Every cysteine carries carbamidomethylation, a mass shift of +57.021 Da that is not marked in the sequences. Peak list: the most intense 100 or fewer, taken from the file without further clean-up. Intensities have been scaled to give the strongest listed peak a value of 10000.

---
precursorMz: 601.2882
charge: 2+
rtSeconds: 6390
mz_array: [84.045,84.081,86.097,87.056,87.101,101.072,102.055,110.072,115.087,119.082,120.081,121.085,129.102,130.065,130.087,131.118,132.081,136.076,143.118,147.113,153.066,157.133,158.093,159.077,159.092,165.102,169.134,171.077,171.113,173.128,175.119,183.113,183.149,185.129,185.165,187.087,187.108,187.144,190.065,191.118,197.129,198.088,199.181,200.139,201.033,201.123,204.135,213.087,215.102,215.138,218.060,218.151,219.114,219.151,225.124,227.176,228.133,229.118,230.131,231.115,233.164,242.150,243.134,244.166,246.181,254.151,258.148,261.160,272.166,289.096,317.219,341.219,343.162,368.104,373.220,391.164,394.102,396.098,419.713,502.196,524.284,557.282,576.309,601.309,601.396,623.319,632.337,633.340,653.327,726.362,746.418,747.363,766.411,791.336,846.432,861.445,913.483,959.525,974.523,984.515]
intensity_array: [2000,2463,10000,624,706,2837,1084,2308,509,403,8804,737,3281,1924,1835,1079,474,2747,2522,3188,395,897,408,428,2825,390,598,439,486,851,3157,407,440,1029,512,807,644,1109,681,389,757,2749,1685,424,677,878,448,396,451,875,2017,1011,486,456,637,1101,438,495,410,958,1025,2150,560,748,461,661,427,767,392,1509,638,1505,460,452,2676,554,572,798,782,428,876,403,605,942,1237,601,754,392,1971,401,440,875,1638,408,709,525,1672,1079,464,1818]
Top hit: GCAFIEFTTR
Estimated confidence: very high, 99%
Lower-ranked matches: nothing close
Chemical formula: C53H80N14O16S
Mass error: +1.7 ppm
From protein: Pre-mRNA-splicing factor RBM22 (rbm-22, Q22412)
Location: 275-284
Order not fixed by the main ion series: G1-C2, F7-T9
Labelled peaks: 84.05: immonium E-18; 86.10: immonium L/I; 87.10: immonium L/I 13C; 102.06: immonium E; 120.08: immonium F; 121.09: immonium F 13C; 158.09: y1-17; 175.12: y1; 190.07: a2; 218.06: b2; 289.10: b3; 524.28: y4; 653.33: y5; 766.41: y6; 913.48: y7; 984.52: y8

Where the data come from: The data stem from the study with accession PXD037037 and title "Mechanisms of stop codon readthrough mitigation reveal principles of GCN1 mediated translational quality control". Species listed for the study: Caenorhabditis elegans and Homo sapiens. The proteins had been digested by trypsin. Data were collected with HCD fragmentation on Q Exactive HF.